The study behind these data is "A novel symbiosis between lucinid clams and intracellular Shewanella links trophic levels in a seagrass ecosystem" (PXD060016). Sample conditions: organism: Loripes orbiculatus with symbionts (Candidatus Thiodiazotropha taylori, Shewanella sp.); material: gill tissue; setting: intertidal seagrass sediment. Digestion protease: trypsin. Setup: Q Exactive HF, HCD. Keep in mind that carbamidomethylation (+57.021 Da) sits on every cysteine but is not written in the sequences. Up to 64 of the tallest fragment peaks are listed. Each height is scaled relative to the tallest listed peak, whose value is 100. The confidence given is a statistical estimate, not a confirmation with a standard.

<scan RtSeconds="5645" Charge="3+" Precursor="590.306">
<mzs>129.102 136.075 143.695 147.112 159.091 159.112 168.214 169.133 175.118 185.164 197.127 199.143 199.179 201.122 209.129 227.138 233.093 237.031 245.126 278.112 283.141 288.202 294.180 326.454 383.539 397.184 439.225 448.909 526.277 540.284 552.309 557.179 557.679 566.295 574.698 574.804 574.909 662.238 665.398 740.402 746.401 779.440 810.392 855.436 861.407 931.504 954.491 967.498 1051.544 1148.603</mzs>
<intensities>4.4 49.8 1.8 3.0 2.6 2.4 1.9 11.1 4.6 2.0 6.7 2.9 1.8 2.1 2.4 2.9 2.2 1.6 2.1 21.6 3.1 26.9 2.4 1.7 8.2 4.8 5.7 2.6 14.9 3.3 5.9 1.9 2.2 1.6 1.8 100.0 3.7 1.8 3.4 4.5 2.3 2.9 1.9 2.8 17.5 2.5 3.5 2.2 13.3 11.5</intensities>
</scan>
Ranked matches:
1. GGYFPVPPVDSLHDIR: 0.50
2. GGYFPVPPVDSLHDLR: 0.50
The I/L forms fit the peaks equally well.
Measured neutral mass: 1767.896 Da
Explained peaks (top candidate): y1 (175.118); y2 (288.202); y4 (540.284); y6 (740.402); y7 (855.436); y8 (954.491); y9 (1051.544); y9^2 (526.277); y10 (1148.603); y10^2 (574.804); y13^2 (746.401); b3 (278.112); y10-NH3^2 (566.295); int. PV-CO (169.133); int. PV (197.127); int. SL (201.122); int. FP (245.126); int. PVP (294.180); Imm-Y (136.075)